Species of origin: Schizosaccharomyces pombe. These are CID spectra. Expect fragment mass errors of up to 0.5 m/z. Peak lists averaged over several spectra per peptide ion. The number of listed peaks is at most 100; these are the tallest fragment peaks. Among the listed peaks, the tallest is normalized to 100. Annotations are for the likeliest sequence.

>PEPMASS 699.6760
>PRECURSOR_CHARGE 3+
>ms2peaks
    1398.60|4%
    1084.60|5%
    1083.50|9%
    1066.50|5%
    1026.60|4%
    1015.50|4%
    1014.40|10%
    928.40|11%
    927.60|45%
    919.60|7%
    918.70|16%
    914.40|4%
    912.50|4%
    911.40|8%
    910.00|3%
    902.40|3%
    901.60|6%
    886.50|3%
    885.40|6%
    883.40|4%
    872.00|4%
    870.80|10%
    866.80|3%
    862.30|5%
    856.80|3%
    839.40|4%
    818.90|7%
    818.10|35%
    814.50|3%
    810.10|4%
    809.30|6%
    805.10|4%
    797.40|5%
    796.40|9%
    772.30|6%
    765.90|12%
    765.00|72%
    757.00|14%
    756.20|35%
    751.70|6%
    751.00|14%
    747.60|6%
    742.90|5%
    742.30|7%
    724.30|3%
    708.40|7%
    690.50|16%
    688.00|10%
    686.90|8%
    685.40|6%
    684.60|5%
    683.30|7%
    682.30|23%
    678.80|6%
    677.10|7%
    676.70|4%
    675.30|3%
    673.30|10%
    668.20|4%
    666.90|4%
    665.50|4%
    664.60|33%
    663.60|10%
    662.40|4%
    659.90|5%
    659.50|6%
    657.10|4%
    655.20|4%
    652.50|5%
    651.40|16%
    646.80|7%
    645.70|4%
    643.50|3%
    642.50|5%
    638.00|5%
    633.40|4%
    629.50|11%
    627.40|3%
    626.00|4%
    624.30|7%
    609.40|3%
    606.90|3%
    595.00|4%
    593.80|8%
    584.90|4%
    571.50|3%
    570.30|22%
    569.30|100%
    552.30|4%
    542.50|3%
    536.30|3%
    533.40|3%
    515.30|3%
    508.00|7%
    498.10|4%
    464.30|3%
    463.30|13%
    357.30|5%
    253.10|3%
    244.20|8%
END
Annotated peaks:
ion	m/z
y2	244.20
y3	357.30
b4	463.30
b4 M+1	464.30
b10++	536.30
y5	569.30
y5 M+1	570.30
b11++	593.80
y11++	606.90
b12++	651.40
y12++	663.60
y6	682.30
y6 M+1	683.30
b13++	708.40
b14-H2O++ or b14-NH3++	756.20
b14++	765.00
b7	772.30
y7	796.40
y7 M+1	797.40
y15++	818.10
b16++	870.80
b8	885.40
b8 M+1	886.50
y8	911.40
y8 M+1	912.50
b17++	927.60
b9	1014.40
b9 M+1	1015.50
y9	1026.60
y10	1083.50
y10 M+1	1084.60
Best candidate: LPHDPPDLEGDDNIPDLPK [0.99]
Mods: none; Chemical formula: C92H141N23O33; Matched intensity: 55%; Protein: Endocytosis protein end4 (end4, Q9P6L5); Position in protein: 264-282